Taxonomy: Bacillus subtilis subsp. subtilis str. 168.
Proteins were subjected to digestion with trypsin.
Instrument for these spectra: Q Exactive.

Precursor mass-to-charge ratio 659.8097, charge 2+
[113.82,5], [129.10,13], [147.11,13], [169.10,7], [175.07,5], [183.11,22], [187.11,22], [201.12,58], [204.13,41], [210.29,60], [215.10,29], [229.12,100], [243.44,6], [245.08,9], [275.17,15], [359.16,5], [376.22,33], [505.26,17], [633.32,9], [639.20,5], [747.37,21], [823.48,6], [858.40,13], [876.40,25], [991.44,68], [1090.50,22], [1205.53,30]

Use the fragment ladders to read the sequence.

Precursor m/z = 659.8097, charge = 2+, neutral mass = 1317.605 Da.

y series, reading in from the C-terminus, initial value water plus a proton (19.018):
y1 147.11: +128.09 = K
y2 204.13: +57.02 = G
y3 275.17: +71.04 = A
y4 376.22: +101.05 = T
y5 505.26: +129.04 = E
y6 633.32: +128.06 = Q
y7 747.37: +114.05 = N
y8 876.40: +129.03 = E
y9 991.44: +115.04 = D
y10 1090.50: +99.06 = V
y11 1205.53: +115.03 = D
What remains between the final y ion and the whole peptide (MH+)? 113.08 = L/I

Answer: the peptide is IDVDENQETAGK, with calculated mass 1317.605 Da. The ladders do not distinguish L from I.

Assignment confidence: 0.99
Peak assignments: 129.10 y(1)-H2O | 147.11 y(1) | 187.11 y(2)-NH3 | 201.12 a(2) | 204.13 y(2) | 215.10 int DV | 229.12 b(2) | 245.08 int DE | 275.17 y(3) | 359.16 int QET | 376.22 y(4) | 505.26 y(5) | 633.32 y(6) | 747.37 y(7) | 858.40 y(8)-H2O | 876.40 y(8) | 991.44 y(9) | 1090.50 y(10) | 1205.53 y(11)